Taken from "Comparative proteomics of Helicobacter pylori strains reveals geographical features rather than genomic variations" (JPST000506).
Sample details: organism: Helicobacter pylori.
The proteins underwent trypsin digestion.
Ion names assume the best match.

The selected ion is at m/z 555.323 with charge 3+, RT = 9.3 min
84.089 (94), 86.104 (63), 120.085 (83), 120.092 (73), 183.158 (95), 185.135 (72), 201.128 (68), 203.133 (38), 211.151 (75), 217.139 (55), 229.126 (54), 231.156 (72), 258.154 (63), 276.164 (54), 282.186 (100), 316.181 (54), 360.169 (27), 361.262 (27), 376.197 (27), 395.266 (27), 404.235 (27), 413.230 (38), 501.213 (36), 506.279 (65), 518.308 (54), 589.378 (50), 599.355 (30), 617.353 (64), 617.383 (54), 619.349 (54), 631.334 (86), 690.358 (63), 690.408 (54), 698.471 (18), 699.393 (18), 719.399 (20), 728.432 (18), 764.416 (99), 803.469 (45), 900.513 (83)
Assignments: 276.16: y(2) +EK, 506.28: y(4) +MV, 619.35: y(5) +L, 690.41: y(6) +A, 803.47: y(7) +L, 900.51: y(8) +P, 518.31: b(4), 617.35: b(5) +V, 764.42: b(6) +F, 258.15: y(2)-H2O, 599.36: b(5)-H2O, 361.26: a(3), 589.38: a(5), 282.19: int(PLA), 395.27: int(PLAL)
Likeliest peptide: KLFEVFPLALMVEK (prob. 99%)
Modifications: none; Matched intensity: 40%; Cleavages seen: 8 of 13; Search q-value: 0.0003; Measured neutral mass: 1662.947 Da